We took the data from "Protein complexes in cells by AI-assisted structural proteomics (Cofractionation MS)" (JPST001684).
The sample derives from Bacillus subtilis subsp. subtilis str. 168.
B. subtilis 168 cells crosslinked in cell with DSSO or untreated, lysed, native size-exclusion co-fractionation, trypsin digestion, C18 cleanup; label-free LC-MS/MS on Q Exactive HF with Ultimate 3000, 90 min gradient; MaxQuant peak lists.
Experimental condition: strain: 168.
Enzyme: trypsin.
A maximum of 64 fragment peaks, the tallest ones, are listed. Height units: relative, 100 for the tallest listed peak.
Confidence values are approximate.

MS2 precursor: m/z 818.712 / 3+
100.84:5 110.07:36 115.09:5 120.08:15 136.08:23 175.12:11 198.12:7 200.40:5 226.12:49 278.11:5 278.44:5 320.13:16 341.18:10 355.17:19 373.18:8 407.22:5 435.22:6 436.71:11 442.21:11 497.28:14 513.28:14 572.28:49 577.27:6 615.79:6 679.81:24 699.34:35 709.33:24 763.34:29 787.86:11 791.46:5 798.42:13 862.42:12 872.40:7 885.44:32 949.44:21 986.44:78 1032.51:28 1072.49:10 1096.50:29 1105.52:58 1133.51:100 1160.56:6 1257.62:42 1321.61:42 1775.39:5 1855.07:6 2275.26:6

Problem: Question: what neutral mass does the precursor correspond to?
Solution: 2453.114 Da, where the mass equals 3 times (m/z − 1.00728).

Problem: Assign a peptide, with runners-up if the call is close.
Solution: RFMHHYNFPQFSVGETGPM[Oxidation]R
ID confidence: 99%

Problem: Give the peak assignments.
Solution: 110.07 is imm H, 120.08 is imm F, 136.08 is imm Y, 175.12 is y1, 198.12 is internal-PQ-CO, 226.12 is internal-PQ, 278.11 is internal-YN, 355.17 is b5^2, 407.22 is a3, 435.22 is b3, 436.71 is b6^2, 513.28 is y5-CH4SO, 572.28 is b4, 577.27 is y5, 615.79 is b9^2, 679.81 is b10^2, 699.34 is y7-CH4SO, 709.33 is b5, 763.34 is y7, 787.86 is b12-H2O^2, 862.42 is y8, 872.40 is b6, 885.44 is y9-CH4SO, 949.44 is y9, 986.44 is b7, 1032.51 is y10-CH4SO, 1096.50 is y10, 1105.52 is a8, 1133.51 is b8, 1257.62 is y12-CH4SO, 1321.61 is y12

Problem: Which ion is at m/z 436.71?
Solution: The annotation at m/z 436.71 is b6^2, which stands for the first 6 residues (RFMHHY), charge 2+.

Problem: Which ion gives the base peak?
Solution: The peak at m/z 1133.51 comes from b8, that is, the first 8 residues (RFMHHYNF), charge 1+.

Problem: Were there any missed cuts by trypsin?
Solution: After R1; 1 in total.

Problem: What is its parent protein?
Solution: Polyribonucleotide nucleotidyltransferase (pnp, P50849), residues 376 to 395.